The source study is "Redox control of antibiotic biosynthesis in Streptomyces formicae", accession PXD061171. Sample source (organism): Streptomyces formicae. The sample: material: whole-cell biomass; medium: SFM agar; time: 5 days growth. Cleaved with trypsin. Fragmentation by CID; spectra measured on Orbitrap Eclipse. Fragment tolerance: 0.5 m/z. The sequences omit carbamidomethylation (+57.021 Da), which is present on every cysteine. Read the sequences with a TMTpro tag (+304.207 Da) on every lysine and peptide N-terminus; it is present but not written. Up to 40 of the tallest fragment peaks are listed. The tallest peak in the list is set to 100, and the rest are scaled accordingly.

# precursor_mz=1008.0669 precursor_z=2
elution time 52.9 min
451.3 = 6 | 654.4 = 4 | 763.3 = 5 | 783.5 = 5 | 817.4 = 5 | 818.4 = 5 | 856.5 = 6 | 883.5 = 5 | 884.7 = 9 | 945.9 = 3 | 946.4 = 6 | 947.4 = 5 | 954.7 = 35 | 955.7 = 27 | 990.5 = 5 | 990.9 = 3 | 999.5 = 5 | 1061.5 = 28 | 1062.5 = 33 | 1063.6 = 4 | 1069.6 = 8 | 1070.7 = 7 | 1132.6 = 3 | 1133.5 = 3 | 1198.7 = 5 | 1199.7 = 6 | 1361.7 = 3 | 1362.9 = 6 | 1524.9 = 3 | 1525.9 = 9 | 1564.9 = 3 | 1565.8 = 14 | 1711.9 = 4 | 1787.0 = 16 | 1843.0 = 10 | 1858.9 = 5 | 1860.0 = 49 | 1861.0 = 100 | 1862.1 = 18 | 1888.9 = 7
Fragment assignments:
451.3: y1
883.5: y2
954.7: y3
1069.6: y4
1198.7: y5
1361.7: y6
1524.9: y7
654.4: b3
817.4: b4
946.4: b5
1061.5: b6
1132.6: b7
1564.9: b8
947.4: b5 M+1
955.7: y3 M+1
1070.7: y4 M+1
Hits:
* GEYYEDAKK | very high
Modifications: only the fixed ones; Elemental formula: C73[13C]21H146N14[15N]6O27; Monoisotopic mass: 2014.1193 Da; Precursor mass error: -0.0 ppm; Explained intensity: 32%; Bond coverage: 7 of 8; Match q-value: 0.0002; Protein: FAD-binding protein (KY5_6674, A0A291QJE3); Position in protein: 365-373; Taxon: Streptomyces formicae; Neutral mass: 2014.119 Da